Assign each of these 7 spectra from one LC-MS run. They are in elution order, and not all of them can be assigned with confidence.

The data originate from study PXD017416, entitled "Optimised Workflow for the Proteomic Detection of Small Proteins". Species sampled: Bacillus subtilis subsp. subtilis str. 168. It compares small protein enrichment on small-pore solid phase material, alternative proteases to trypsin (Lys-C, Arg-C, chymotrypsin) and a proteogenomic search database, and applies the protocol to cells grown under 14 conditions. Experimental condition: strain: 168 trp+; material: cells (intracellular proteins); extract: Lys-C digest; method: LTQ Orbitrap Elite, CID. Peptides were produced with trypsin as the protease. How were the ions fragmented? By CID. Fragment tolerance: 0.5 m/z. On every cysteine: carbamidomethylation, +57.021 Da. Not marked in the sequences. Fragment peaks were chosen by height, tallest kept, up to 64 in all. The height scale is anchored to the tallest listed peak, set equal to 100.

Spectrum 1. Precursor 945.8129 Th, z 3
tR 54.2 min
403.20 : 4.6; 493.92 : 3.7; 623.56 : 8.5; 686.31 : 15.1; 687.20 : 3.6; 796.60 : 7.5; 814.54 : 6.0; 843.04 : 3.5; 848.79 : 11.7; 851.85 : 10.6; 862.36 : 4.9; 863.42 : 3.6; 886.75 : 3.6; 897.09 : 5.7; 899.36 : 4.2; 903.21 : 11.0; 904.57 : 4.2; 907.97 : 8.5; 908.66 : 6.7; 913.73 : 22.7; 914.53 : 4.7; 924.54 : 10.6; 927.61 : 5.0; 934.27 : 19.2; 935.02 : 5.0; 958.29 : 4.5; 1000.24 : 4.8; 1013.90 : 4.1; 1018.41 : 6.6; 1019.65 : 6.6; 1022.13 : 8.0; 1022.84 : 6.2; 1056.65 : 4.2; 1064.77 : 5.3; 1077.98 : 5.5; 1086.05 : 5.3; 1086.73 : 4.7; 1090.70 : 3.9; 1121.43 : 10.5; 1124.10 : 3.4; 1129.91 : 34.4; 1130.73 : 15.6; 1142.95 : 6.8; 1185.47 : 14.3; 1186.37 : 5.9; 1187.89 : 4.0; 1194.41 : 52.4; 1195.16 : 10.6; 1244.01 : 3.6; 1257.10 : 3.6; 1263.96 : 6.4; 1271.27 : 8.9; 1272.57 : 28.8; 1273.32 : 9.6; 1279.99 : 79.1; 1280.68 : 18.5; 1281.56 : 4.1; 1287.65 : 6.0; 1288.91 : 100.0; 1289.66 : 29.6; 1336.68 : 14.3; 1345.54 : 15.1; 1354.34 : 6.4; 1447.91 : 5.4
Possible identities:
* QYGVESQEVLNQVDRLN(+0.98)RMISDLK (0.60)
* QYGVESQEVLNQ(+0.98)VDRLNRMISDLK (0.15)
* QYGVESQEVLN(+0.98)QVDRLNRMISDLK (0.10)
* other (0.15)
The fragments leave the site open.
Matched peaks, taking the likeliest candidate:
mz,ion
1288.91,b22++
1279.99,b22-H2O++ or b22-NH3++
1194.41,y20++
1129.91,y19++
1272.57,y22++
1345.54,b23++ or y23-H2O++
848.79,y22+++
903.21,y23+++ or b8-H2O
851.85,y14++
908.66,y15++
1354.34,y23++
1022.84,y17++
862.36,y7
1086.73,y18++
958.29,y16++
1187.89,b20++
1090.70,y9

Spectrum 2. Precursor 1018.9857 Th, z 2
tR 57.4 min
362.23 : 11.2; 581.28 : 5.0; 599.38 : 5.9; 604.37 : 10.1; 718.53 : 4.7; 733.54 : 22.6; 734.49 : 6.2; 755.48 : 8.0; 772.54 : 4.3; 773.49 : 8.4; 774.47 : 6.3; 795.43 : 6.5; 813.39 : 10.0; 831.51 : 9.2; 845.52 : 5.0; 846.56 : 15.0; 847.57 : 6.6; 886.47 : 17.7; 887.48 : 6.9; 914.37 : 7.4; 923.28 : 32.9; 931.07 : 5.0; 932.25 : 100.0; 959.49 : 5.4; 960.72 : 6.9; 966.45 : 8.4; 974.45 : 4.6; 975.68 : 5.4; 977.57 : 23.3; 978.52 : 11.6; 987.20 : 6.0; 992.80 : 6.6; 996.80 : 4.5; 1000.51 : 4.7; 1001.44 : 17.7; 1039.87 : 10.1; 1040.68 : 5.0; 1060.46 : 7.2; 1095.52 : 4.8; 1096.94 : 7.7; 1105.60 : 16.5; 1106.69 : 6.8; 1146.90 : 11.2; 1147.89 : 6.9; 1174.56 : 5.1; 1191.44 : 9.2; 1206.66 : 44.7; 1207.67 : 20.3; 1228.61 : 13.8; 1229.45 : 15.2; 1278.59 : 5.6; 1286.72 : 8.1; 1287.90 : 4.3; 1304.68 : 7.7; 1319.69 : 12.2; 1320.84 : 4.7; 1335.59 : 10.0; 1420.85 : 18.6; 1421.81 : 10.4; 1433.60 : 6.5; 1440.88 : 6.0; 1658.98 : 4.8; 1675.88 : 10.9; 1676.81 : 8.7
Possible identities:
* SSPN(+0.98)TETLTQMIEEISQK (0.90)
Error: -2.5 ppm
Residues whose order the peaks leave open: S2-E6, E14-I15, S16-K18
Matched peaks:
mz,ion
932.25,y16++ or b9
1206.66,y10
923.28,y16-H2O++
977.57,y8
733.54,y6
1207.67,y10 isotope
1420.85,y12
1105.60,y9
846.56,y7
1319.69,y11
978.52,y8 isotope
362.23,y3
1675.88,b15
1421.81,y12 isotope
604.37,y5
813.39,b8-H2O
831.51,b8
1191.44,b11
1676.81,b15 isotope
1286.72,b12-H2O
1304.68,b12
914.37,b9-H2O
1060.46,b10
1106.69,y9 isotope
847.57,y7 isotope
1433.60,b13
734.49,y6 isotope
599.38,b6-H2O
959.49,y8-H2O
975.68,y17++
1174.56,b11-NH3
1658.98,b15-NH3
1320.84,y11 isotope
718.53,b7
1287.90,b12-H2O isotope

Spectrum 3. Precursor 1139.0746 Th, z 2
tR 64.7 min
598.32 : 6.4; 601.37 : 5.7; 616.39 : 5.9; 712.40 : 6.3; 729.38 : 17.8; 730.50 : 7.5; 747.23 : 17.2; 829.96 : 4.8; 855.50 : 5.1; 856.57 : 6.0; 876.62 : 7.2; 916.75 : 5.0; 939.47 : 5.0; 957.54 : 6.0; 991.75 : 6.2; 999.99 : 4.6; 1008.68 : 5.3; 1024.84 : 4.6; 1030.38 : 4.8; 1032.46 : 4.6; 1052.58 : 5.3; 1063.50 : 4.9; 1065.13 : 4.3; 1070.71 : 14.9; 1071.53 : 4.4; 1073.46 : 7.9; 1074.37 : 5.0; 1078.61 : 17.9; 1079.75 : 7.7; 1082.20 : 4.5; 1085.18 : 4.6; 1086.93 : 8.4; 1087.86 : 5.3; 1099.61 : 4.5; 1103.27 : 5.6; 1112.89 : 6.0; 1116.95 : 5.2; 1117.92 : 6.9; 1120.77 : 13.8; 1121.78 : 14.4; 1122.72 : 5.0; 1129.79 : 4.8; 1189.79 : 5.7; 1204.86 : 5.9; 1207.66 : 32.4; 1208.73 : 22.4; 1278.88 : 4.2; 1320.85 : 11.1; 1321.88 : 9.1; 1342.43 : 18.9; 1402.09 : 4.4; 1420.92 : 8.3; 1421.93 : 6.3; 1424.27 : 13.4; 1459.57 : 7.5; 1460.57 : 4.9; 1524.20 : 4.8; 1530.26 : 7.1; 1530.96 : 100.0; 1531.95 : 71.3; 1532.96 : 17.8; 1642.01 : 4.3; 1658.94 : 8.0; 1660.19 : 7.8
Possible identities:
* MSN(+0.98)DGLQPLIESDFIEIVQK (0.90)
Error: +4.4 ppm
Residues whose order the peaks leave open: M1-L6, P8-L9, F14-I15, E16-K20
Matched peaks:
mz,ion
1530.96,y13
1531.95,y13 isotope
1207.66,y10
1208.73,y10 isotope
1078.61,y9
729.38,y6 or b7-H2O
747.23,b7
1070.71,b10
1320.85,y11
1321.88,y11 isotope
1658.94,y14
1079.75,y9 isotope
876.62,y7
598.32,y5-H2O
712.40,y6-NH3
991.75,y8
957.54,b9
616.39,y5
601.37,b6-H2O
1189.79,y10-H2O
1052.58,b10-H2O
939.47,b9-H2O
829.96,y14++
1071.53,b10 isotope

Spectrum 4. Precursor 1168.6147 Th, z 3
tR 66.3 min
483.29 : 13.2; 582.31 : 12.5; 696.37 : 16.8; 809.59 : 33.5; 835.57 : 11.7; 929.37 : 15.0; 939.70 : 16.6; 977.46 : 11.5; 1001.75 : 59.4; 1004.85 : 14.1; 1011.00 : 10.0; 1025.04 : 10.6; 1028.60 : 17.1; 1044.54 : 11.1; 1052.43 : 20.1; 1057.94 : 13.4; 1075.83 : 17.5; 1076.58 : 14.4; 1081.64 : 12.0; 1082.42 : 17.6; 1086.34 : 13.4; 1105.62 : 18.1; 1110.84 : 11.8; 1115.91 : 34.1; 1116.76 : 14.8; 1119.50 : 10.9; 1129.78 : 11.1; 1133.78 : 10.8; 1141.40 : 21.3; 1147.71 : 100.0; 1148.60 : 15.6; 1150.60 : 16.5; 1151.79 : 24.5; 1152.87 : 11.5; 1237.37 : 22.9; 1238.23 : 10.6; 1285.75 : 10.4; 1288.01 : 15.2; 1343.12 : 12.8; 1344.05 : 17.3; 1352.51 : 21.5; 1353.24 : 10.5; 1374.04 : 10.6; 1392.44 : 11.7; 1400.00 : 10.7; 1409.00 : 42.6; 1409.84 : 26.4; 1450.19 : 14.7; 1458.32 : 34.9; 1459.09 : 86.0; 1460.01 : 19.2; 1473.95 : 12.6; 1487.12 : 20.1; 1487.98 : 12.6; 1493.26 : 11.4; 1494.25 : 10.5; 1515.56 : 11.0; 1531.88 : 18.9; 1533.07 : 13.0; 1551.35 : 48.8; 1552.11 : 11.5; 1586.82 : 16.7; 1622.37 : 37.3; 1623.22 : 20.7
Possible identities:
* ELIDSLSLSYNRARQ(+0.98)AAITQEITEIVGGAAALE (0.30)
* ELIDSLSLSYNRAR(+0.98)QAAITQEITEIVGGAAALE (0.25)
* ELIDSLSLSYNRARQAAITQ(+0.98)EITEIVGGAAALE (0.20)
* ELIDSLSLSYNR(+0.98)ARQAAITQEITEIVGGAAALE (0.10)
* other (0.15)
The fragments leave the site open.
Matched peaks, taking the likeliest candidate:
mz,ion
1459.09,b26++
1001.75,b18++
1551.35,b29++
1622.37,b31++
1052.43,b19++ or b30-H2O+++
1586.82,b30++
929.37,y10
1473.95,y28++
1374.04,y26++

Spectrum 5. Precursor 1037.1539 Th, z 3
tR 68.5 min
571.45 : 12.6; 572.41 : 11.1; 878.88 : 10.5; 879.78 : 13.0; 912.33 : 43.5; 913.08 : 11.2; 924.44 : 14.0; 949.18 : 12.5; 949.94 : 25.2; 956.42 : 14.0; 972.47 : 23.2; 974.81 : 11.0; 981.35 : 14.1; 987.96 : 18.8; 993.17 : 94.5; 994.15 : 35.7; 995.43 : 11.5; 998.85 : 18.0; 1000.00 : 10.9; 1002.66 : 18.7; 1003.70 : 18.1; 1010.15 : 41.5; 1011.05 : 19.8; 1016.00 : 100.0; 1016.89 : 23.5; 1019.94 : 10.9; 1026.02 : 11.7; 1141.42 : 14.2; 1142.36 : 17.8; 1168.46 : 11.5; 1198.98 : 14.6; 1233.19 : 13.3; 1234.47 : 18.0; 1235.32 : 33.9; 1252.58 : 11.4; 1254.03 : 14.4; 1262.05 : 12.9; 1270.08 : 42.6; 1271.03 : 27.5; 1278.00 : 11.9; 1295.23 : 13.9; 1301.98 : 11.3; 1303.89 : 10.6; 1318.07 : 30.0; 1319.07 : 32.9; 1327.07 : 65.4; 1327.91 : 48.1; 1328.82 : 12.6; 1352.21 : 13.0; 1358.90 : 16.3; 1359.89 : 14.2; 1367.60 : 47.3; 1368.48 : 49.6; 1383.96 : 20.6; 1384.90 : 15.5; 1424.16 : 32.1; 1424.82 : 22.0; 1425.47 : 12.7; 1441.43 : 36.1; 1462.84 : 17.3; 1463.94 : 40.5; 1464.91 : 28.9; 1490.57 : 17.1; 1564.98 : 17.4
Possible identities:
* MPDLNAADVEAAMRM(+15.99)VEGTAR(+0.98)SMGIVIED (0.10)
* MPDLNAADVEAAM(+15.99)RMVEGTAR(+0.98)SMGIVIED (0.10)
* MPDLN(+0.98)AADVEAAM(+15.99)RMVEGTARSMGIVIED (0.05)
* other (0.75)
The fragments leave the site open.
Matched peaks, taking the likeliest candidate:
mz,ion
993.17,b28+++
1327.07,y25++
1367.60,b26++
912.33,b26+++
1270.08,y24++
1010.15,b19++
1441.43,y27++
1424.16,b27++
1318.07,b25++ or y25-H2O++
1383.96,y26++
1234.47,y23++
1198.98,y22++
1141.42,y21++
956.42,y17++
1233.19,b23++
571.45,b5
1252.58,b24-H2O++

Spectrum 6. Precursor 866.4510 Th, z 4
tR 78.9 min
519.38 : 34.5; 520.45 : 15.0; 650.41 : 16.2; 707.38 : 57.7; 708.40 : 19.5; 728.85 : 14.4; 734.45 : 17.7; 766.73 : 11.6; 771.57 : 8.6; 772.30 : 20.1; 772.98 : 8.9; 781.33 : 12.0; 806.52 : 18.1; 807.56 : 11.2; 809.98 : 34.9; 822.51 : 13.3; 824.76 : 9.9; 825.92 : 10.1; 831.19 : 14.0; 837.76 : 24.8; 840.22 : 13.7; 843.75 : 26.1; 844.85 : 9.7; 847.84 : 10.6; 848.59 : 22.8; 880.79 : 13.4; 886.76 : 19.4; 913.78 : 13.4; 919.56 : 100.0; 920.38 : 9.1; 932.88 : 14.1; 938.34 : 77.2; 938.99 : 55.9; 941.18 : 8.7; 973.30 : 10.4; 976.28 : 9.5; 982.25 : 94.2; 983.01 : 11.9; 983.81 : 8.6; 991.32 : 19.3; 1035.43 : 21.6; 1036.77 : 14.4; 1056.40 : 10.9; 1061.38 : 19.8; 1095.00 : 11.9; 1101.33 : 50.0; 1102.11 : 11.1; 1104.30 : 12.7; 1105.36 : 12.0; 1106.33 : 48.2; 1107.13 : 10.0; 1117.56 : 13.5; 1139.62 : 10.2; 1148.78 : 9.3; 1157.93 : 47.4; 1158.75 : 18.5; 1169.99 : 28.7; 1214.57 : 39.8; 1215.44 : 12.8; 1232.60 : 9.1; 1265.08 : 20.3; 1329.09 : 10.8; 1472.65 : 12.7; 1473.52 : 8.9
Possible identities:
* VRGMDIVIVTTANTDEEAR(+0.98)ELLTQVGMPFQK (0.50)
* VRGMDIVIVTTAN(+0.98)TDEEARELLTQVGMPFQK (0.15)
* VRGMDIVIVTTANTDEEARELLTQVGMPFQK via the M+1 peak (0.10)
* other (0.25)
Matched peaks, taking the likeliest candidate:
mz,ion
919.56,b25+++
982.25,b27+++
707.38,y6
938.99,y16++
1101.33,b20++
1106.33,b30+++
1157.93,b21++
1214.57,b22++
809.98,y14++
519.38,y4
1035.43,y9
1265.08,b23++
708.40,y6 isotope
886.76,b24+++
806.52,y7
650.41,y5
520.45,y4 isotope
1104.30,y19++
1472.65,b27++
807.56,y7 isotope
1329.09,b24++
1139.62,y20++
1148.78,y10
771.57,b7

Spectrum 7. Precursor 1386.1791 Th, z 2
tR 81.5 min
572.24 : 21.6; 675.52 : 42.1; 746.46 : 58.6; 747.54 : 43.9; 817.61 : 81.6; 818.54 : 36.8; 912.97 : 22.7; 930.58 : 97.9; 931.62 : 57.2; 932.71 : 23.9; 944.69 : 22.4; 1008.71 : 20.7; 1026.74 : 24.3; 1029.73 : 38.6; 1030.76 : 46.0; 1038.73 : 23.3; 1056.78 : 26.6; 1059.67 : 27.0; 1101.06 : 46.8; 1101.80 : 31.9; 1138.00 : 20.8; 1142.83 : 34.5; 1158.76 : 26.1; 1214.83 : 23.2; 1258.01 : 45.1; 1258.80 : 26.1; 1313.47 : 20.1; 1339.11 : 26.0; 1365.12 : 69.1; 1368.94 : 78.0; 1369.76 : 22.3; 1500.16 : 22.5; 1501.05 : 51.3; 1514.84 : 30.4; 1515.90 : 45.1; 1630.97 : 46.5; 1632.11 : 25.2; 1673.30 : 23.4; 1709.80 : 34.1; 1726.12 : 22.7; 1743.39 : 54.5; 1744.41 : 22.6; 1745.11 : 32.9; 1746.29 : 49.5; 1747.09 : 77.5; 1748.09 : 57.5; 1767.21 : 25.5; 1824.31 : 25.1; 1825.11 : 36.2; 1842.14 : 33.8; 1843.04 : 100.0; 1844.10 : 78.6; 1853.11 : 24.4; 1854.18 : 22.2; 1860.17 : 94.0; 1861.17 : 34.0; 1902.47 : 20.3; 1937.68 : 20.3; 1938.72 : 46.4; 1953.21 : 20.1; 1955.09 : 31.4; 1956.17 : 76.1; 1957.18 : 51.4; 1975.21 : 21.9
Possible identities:
* EEVVDPEDIDMLQ(+0.98)DLVLAATNEALK (0.95)
Error: -1.2 ppm
Residues whose order the peaks leave open: E1-D5, P6-I9, L12-Q13, T20-K25
Matched peaks:
mz,ion
930.58,y9
817.61,y8
746.46,y7
931.62,y9 isotope
1746.29,y16
1630.97,y15
1258.01,y12
675.52,y6
1029.73,y10
818.54,y8 isotope
1142.83,y11
1842.14,b16 or y17-NH3
1955.09,b17
1514.84,b13
1632.11,y15 isotope
1026.74,b9
1500.16,y14
572.24,b5
1008.71,b9-H2O